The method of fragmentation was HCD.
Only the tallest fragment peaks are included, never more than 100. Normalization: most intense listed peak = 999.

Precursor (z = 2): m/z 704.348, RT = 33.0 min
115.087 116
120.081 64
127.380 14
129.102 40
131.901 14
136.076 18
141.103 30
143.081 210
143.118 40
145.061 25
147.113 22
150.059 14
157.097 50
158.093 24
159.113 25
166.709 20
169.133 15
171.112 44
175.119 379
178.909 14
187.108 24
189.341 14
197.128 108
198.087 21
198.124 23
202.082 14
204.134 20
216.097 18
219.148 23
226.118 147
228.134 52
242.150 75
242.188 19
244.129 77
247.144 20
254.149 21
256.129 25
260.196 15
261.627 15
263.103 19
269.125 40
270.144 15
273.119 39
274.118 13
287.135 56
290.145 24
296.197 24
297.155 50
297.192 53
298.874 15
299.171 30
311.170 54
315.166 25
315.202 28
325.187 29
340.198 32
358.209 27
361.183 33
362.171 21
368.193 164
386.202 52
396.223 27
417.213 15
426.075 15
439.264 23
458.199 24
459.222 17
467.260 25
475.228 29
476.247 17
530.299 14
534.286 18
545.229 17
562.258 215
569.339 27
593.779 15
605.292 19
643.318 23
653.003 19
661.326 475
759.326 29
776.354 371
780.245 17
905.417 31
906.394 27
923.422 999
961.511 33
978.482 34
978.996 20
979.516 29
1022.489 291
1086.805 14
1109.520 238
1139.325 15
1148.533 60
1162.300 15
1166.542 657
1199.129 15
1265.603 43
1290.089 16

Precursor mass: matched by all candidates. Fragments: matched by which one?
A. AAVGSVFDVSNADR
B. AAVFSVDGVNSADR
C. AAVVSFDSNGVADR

A, sequence AAVGSVFDVSNADR. Matched b and y ions: 16 for A, 10 for B and 7 for C.

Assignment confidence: 99%
Assigned peaks: [(175.12, "y1"), (290.15, "y2"), (361.18, "y3"), (475.23, "y4"), (562.26, "y5"), (661.33, "y6"), (776.35, "y7"), (923.42, "y8"), (1022.49, "y9"), (1109.52, "y10"), (1166.54, "y11"), (1265.60, "y12"), (143.08, "b2"), (242.15, "b3"), (299.17, "b4"), (386.20, "b5"), (158.09, "y1-17"), (273.12, "y2-17"), (458.20, "y4-17"), (545.23, "y5-17"), (643.32, "y6-18"), (759.33, "y7-17"), (905.42, "y8-18"), (906.39, "y8-17"), (1148.53, "y11-18"), (368.19, "b5-18"), (467.26, "b6-18"), (115.09, "a2"), (358.21, "a5"), (129.10, "int VG-28"), (143.12, "int AV-28"), (145.06, "int GS"), (157.10, "int VG"), (159.11, "int SV-28"), (171.11, "int AV"), (187.11, "int SV"), (202.08, "int SN"), (219.15, "int VF-28"), (226.12, "int VGS-18"), (228.13, "int AVG"), (244.13, "int VGS"), (247.14, "int VF"), (263.10, "int FD"), (315.17, "int AVGS"), (362.17, "int VFD"), (120.08, "imm F")]